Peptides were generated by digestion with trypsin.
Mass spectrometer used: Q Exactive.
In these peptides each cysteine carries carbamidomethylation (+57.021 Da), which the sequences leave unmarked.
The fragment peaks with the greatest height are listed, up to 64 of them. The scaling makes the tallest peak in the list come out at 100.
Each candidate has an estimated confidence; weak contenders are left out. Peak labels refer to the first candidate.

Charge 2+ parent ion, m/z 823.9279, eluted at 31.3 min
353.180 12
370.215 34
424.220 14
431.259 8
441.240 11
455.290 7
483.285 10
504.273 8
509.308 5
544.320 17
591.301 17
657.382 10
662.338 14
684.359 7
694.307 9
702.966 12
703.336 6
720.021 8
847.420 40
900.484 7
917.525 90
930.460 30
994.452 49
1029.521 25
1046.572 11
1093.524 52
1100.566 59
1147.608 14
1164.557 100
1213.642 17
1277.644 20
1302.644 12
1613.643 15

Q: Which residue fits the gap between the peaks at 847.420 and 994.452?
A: Gap 147.032: methionine (M) with oxidation, residue mass 147.035.

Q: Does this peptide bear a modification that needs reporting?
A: Yes. The peptide carries the following: oxidation on M8.

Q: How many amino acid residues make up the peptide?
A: Number of residues: 16.

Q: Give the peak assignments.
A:
353.180,b4-NH3
370.215,b4
504.273,y4
591.301,y5
662.338,y6
847.420,y8
930.460,y9-CH4SO
994.452,y9
1029.521,y10-CH4SO
1093.524,y10
1100.566,y11-CH4SO
1164.557,y11
1213.642,y12-CH4SO
1277.644,y12

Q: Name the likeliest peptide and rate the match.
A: IANALAVM[+15.9949]GQASLEDK
Reliability: 0.99

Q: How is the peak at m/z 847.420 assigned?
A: At m/z 847.420 the ion is y8, which denotes the last 8 residues (GQASLEDK), charge 1+.

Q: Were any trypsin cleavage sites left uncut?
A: No missed sites.

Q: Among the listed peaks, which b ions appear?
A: b4.